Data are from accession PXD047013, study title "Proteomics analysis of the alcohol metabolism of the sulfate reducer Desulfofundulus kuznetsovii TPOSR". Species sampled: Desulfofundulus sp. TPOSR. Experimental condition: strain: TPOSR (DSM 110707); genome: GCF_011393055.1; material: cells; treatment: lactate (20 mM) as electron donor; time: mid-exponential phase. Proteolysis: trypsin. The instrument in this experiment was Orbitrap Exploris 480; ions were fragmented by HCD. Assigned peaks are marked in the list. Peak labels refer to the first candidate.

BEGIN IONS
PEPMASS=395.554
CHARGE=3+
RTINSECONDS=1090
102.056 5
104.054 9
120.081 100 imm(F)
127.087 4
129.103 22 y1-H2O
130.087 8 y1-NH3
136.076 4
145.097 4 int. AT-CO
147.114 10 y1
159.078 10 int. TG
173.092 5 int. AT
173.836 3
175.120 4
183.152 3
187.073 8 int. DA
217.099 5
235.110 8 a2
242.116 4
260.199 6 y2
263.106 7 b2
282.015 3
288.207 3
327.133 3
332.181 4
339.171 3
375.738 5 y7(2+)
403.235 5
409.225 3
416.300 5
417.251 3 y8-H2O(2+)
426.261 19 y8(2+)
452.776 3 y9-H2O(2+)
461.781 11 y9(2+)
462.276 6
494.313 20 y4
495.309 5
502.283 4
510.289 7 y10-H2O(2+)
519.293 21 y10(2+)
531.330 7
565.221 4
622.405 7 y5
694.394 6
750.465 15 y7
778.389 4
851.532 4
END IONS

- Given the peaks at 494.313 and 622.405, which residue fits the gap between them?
  The observed gap, 128.092, agrees with the residue mass of lysine (K), 128.095.

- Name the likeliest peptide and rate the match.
  FDATGAKPHLK
Estimated confidence: 99%

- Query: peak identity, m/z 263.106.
  The peak at m/z 263.106 is b2: the first 2 residues (FD), charge 1+.

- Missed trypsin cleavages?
  There are none.